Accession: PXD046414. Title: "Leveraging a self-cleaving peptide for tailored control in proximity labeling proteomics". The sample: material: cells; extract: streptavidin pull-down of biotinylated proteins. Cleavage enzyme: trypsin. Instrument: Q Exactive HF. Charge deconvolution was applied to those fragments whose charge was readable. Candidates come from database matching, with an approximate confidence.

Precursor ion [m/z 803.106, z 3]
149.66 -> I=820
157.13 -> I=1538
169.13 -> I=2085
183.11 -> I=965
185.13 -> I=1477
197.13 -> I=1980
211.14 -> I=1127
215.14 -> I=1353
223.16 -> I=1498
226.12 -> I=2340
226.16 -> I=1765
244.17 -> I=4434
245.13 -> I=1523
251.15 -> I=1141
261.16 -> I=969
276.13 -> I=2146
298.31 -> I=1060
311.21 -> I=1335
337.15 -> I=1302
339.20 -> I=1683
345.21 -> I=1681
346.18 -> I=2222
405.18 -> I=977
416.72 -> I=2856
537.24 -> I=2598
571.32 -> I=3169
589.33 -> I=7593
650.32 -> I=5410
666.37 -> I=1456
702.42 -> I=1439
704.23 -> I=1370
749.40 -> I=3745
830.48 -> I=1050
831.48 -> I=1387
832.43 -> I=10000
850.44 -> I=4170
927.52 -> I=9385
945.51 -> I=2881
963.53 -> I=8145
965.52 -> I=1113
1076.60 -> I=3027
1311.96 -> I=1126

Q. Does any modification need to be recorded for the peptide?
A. No, there is none to report.

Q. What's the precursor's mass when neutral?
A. Subtract 1.00728 from the m/z and multiply the result by 3: 2406.296 Da.

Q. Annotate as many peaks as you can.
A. 157.13 (internal-AL-CO), 185.13 (internal-AL), 197.13 (internal-TI-H2O), 211.14 (internal-LP), 215.14 (internal-TI), 223.16 (a2+), 226.12 (internal-PGA), 226.16 (y2-H2O+), 244.17 (y2+), 245.13 (internal-PF), 251.15 (b2+), 276.13 (internal-FQ), 339.20 (internal-PGAL), 345.21 (y3+), 346.18 (internal-PFT), 405.18 (internal-FQE), 416.72 (b8-H2O++), 537.24 (b5+), 571.32 (y5-H2O+), 589.33 (y5+), 650.32 (b6+), 702.42 (y6+), 749.40 (b7+), 830.48 (y8+), 832.43 (b8-H2O+), 850.44 (b8+), 927.52 (y9+), 945.51 (b9-H2O+), 963.53 (b9+), 1076.60 (b10+)

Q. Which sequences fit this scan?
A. HIGNDIVTIIFQEPGALPFTPK - 0.99

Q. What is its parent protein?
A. Signal-induced proliferation-associated 1-like protein 3 (SIPA1L3, O60292), residues 717 to 738.

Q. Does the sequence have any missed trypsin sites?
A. The peptide contains none.

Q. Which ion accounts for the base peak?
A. Ion b8-H2O+ is the peak at m/z 832.43: the first 8 residues (HIGNDIVT), charge 1+ after loss of water.